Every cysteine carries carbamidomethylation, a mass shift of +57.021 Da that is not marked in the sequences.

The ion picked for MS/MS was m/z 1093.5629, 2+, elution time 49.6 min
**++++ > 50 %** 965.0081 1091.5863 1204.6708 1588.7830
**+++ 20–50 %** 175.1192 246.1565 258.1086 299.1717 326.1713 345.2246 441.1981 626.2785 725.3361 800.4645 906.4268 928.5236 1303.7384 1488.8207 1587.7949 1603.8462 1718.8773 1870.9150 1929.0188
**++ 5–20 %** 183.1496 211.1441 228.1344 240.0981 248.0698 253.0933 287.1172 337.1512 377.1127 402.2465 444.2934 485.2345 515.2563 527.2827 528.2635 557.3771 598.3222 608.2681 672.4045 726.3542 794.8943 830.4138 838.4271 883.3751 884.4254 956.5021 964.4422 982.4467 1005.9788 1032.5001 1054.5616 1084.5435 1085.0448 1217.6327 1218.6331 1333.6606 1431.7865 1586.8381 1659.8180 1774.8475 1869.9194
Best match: EQPLDDGQVIYQQDLVVAR
Confidence in the match: high
Modified residues: none; Formula: C95H152N26O33; Intensity explained: 64%; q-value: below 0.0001; Organism: Photorhabdus laumondii; Measured neutral mass: 2185.111 Da; Order not fixed by the main ion series: E1-Q2, P3-L4
Annotated peaks:
175.1192	y1+
183.1496	int PL-CO
211.1441	int PL
228.1344	int QV
240.0981	b2-H2O+
246.1565	y2+
258.1086	b2+
326.1713	int PLD
337.1512	b3-H2O+
345.2246	y3+
441.1981	int PLDD
444.2934	y4+
485.2345	int QQDL
557.3771	y5+
626.2785	int PLDDGQ
672.4045	y6+
800.4645	y7+
883.3751	b8+
928.5236	y8+
956.5021	y17-NH3++
964.4422	b9-H2O+
965.0081	y17++
982.4467	b9+
1085.0448	prec-NH3++
1091.5863	y9+
1204.6708	y10+
1303.7384	y11+
1431.7865	y12+
1488.8207	y13+
1603.8462	y14+
1718.8773	y15+
1929.0188	y17+
Probable second peptide in the scan: LGQIDAPSADYESISHVLNR/2 at m/z 1093.05, with b3+ 299.1717, y3+ 402.2465, b5+ 527.2827, b6+ 598.3222, y9+ 1054.5616, y10+ 1217.6327, y14+ 1587.7949

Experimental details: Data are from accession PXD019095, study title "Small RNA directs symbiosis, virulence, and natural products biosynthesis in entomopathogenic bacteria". Source organism: Photorhabdus laumondii. Proteins were digested with trypsin. The instrument in this experiment was Q Exactive.